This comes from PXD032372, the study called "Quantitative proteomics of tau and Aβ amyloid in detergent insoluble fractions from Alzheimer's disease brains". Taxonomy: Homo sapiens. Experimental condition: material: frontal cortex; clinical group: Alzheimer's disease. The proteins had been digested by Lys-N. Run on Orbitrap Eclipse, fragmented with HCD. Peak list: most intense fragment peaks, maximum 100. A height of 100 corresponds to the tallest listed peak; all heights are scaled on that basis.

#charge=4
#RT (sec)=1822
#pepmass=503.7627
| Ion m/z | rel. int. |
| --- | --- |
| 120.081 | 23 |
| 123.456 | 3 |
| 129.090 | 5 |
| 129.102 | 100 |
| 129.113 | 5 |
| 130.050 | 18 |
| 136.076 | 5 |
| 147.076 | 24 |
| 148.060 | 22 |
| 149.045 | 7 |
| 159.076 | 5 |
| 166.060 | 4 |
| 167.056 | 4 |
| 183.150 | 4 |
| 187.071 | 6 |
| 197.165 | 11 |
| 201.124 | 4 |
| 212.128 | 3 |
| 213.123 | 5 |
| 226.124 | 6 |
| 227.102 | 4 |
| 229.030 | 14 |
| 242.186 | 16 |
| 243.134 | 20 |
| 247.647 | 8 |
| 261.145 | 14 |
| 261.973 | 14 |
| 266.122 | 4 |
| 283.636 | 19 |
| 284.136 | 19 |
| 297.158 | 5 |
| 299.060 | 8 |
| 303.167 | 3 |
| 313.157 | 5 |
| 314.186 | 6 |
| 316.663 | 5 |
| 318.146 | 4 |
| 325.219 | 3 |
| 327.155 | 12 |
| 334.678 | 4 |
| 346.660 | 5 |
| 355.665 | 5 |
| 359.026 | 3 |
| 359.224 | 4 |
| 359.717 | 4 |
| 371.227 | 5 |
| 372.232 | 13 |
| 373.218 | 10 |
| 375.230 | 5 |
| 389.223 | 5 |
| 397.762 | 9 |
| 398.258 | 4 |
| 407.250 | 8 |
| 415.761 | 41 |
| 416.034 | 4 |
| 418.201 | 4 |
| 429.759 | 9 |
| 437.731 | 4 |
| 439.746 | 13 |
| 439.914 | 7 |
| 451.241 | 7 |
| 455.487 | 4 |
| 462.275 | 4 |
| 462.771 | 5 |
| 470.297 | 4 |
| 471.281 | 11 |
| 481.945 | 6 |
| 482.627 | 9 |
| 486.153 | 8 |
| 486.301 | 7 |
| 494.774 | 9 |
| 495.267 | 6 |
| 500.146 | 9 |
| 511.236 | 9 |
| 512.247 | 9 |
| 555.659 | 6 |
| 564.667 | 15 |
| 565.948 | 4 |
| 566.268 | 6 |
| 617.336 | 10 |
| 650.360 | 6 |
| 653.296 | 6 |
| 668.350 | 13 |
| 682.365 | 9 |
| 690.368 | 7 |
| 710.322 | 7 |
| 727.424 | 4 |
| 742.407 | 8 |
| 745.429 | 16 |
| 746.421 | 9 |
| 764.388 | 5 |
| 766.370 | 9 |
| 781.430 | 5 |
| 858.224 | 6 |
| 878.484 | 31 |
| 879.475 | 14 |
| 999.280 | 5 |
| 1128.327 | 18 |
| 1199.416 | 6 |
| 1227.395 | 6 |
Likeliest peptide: KAHSPQGEGEIPLHRGEAV, 90%
Elemental formula: C86H138N28O28
Calculated mass: 2011.0235 Da
Backbone bonds with an ion: 6 of 18
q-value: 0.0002
Neutral mass: 2011.022 Da
Annotated peaks: 668.350 [y6] | 334.678 [y6^2] | 781.430 [y7 +L] | 878.484 [y8 +P] | 439.746 [y8^2] | 261.145 [b5^2] | 418.201 [b8^2 +QGE] | 511.236 [b10^2 +GE] | 316.663 [b6-17^2] | 129.113 [imm(R)]